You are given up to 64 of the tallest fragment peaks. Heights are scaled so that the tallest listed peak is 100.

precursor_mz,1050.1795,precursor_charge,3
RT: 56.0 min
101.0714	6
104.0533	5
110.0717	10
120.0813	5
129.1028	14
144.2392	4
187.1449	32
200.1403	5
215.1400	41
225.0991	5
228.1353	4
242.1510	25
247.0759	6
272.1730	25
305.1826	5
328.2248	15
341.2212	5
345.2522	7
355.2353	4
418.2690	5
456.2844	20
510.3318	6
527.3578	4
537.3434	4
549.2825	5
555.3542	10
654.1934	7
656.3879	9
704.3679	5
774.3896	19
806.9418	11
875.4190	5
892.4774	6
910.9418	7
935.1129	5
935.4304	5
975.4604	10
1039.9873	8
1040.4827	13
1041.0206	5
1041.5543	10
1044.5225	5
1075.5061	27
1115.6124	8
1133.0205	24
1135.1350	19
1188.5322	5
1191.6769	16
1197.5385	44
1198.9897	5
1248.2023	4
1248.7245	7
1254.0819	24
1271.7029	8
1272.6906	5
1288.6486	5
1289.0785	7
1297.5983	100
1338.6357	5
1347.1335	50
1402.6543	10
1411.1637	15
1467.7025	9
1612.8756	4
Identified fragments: imm(Q) 101.07, imm(M) 104.05, imm(F) 120.08, a2 187.14, internal QV-28 200.14, b2 215.14, internal QV 228.14, internal LQ 242.15, y2 272.17, b3 328.22, internal LQV 341.22, internal LLQ 355.24, b4 456.28, a5 527.36, b5-18 537.34, b5 555.35, y5 656.39, y13^2 774.39, y15^2 875.42, y16^2 910.94, y17^2 975.46, y18^2 1039.99, y18^2 13C 1040.48, y19^2 1075.51, y20^2 1133.02, y21-18^2 1188.53, y21^2 1197.54, y22^2 1254.08, y23-17^2 1289.08, y23^2 1297.60, y24^2 1347.13, y25-17^2 1402.65, y25^2 1411.16, y26^2 1467.70
Leading candidate: TLLQVSIEDAEEASDAFEQLMGDRVEPR
Confidence: almost certain, 99%
Chemical formula: C133H214N36O50S
Calculated monoisotopic mass: 3147.5030 Da
Precursor error: +4.3 ppm
Organism: Nitratidesulfovibrio vulgaris
Observed mass: 3147.517 Da
Order not fixed by the main ion series: T1-L2, S14-D15, A16-D23, R24-E26, P27-R28

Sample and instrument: Species listed for the study: Nitratidesulfovibrio vulgaris str. Hildenborough and Methanococcus maripaludis S2. The sample: material: whole cells; medium: CCMA medium, anaerobic, 37 °C; time: stationary phase. Enzymatic digestion was performed using trypsin. Instrument: Orbitrap Exploris 480 (fragmentation by HCD).